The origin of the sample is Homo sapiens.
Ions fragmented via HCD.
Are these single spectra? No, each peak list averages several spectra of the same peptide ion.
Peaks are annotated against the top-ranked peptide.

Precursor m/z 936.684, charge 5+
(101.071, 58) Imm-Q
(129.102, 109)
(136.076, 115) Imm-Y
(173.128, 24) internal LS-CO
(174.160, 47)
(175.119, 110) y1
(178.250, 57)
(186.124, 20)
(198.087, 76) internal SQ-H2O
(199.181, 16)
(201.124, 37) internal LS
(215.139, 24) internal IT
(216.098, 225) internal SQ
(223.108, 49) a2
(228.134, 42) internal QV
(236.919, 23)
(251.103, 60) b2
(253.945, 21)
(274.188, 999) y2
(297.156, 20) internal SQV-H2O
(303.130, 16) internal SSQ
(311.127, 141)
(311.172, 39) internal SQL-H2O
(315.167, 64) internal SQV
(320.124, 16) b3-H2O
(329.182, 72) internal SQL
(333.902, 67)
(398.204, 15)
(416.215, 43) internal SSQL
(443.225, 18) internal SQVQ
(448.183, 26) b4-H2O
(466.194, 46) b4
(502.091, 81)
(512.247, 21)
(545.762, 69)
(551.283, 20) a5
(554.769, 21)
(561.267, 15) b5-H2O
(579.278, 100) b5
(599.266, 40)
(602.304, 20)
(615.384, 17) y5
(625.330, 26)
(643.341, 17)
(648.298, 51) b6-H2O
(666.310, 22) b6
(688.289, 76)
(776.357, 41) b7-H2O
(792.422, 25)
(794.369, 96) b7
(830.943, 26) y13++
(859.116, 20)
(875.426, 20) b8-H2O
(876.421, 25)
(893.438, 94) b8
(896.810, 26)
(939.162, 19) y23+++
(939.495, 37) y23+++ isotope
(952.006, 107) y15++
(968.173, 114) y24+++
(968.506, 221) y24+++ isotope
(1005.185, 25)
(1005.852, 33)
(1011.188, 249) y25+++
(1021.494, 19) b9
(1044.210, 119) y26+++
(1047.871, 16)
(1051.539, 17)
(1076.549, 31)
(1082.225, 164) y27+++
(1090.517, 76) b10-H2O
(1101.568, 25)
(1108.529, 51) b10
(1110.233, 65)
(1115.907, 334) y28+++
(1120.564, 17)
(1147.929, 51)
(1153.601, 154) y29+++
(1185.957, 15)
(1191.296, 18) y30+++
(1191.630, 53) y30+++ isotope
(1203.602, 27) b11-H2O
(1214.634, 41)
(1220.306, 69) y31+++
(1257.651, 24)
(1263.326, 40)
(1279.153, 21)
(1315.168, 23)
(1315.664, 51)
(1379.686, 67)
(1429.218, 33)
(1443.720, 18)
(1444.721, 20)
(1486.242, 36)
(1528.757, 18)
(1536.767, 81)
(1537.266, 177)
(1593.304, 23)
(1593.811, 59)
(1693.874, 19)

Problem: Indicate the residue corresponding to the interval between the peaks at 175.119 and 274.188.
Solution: The difference is 99.069, which corresponds to valine (V), residue mass 99.068.

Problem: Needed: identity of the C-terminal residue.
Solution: The residue is arginine (R).

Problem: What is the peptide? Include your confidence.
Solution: YSSQLSQVQSLITNVESQLAEIRSDLERQNQEYQVLLDVR (near certain)

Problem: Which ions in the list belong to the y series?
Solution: y1, y2, y5, y13, y15, y23, y24, y25, y26, y27, y28, y29, y30 and y31.

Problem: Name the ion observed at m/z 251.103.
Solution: The ion b2 accounts for m/z 251.103: the first 2 residues (YS), charge 1+.

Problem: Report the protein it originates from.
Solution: Keratin, type I cuticular Ha1 (KRT31, Q15323), residues 307 to 346 (not unique: other genes encoding it, 1).

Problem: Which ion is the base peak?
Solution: The signal at m/z 274.188 corresponds to y2, namely the last 2 residues (VR), charge 1+.